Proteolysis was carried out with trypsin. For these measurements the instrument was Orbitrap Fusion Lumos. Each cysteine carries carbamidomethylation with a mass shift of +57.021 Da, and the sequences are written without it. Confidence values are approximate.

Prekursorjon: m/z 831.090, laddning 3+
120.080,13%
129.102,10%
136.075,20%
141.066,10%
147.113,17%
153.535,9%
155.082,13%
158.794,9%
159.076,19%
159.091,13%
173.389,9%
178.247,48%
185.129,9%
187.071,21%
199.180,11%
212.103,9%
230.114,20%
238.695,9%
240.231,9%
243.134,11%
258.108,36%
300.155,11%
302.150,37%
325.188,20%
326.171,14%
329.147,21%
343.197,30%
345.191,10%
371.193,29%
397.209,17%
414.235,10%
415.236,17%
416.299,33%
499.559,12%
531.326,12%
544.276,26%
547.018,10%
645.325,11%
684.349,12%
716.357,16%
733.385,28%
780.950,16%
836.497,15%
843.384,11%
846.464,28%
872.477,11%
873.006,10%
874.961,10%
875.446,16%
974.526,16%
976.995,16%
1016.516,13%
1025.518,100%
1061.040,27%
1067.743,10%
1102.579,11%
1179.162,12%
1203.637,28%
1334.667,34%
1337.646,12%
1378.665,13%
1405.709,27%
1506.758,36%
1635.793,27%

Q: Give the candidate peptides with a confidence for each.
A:
#1 AN[Deamidated]AIAPGFIETAMTQQLSDDIRK 98%

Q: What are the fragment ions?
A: y1 147.11; y3 416.30; y4 531.33; y6 733.39; y7 846.46; y8 974.53; y9 1102.58; y10 1203.64; y11 1334.67; y12 1405.71; y13 1506.76; y14 1635.79; y17(2+) 977.00; y18(2+) 1025.52; y19(2+) 1061.04; b2 187.07; b3 258.11; b4 371.19; y1-18 129.10; y6-17 716.36; y18-18(2+) 1016.52; a2 159.08; a3 230.11; a4 343.20; internal PG 155.08; internal AI 185.13; internal IE 243.13; internal N[Deamidated]AI 300.16; internal PGF 302.15; internal PGFI 415.24; internal PGFIE 544.28; internal PGFIET 645.33; imm F 120.08

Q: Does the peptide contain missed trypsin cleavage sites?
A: Number missed: 1, directly after R22.

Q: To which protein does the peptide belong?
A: 3-oxoacyl-[acyl-carrier-protein] reductase (fabG, A0A0H5BA35), residues 181 to 203.

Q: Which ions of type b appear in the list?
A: b2, b3 and b4.

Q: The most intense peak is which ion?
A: m/z 1025.518 is identified as y18(2+), representing the last 18 residues (PGFIETAMTQQLSDDIRK), charge 2+.